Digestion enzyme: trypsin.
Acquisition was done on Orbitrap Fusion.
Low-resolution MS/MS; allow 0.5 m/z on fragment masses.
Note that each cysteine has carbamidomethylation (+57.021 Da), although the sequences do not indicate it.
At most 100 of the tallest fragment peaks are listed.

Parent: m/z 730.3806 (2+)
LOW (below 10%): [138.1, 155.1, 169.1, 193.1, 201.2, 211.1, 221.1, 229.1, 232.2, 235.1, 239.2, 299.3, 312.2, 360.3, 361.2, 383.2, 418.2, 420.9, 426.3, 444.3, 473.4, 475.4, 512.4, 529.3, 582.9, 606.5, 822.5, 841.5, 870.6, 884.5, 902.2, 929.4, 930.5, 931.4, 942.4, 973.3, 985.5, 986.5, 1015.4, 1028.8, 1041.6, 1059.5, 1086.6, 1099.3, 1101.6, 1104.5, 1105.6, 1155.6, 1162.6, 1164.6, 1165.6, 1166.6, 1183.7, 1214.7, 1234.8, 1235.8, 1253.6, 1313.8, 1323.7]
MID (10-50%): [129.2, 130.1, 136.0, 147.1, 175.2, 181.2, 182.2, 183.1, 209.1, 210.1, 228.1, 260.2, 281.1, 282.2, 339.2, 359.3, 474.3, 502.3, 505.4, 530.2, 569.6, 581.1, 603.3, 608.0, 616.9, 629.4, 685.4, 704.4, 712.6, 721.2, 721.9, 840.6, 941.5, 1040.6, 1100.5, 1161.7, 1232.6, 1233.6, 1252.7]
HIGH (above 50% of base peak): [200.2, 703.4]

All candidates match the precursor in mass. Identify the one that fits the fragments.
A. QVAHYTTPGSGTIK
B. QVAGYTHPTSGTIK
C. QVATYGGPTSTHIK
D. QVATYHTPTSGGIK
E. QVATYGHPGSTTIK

Candidate B. Number of matched b and y ions: 14 for A, 19 for B, 11 for C, 10 for D and 15 for E.

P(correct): 99%
Fragment annotation: 129.2 is y1-H2O | 136.0 is imm(Y) | 147.1 is y1 | 200.2 is a2 | 228.1 is b2 | 260.2 is y2 | 281.1 is b3-H2O | 282.2 is b3-NH3 | 299.3 is b3 | 339.2 is b4-NH3 | 361.2 is y3 | 418.2 is y4 | 420.9 is y8^2 | 502.3 is b5-NH3 | 505.4 is y5 | 603.3 is b6-NH3 | 606.5 is y6 | 616.9 is y12^2 | 685.4 is y7-H2O | 703.4 is y7 | 704.4 is y7+i | 721.9 is parent-H2O^2 | 822.5 is y8-H2O | 840.6 is y8 | 841.5 is y8+i | 941.5 is y9 | 942.4 is y9+i | 1086.6 is y10-H2O | 1104.5 is y10 | 1105.6 is y10+i | 1161.7 is y11 | 1162.6 is y11+i | 1214.7 is y12-H2O | 1232.6 is y12 | 1233.6 is y12+i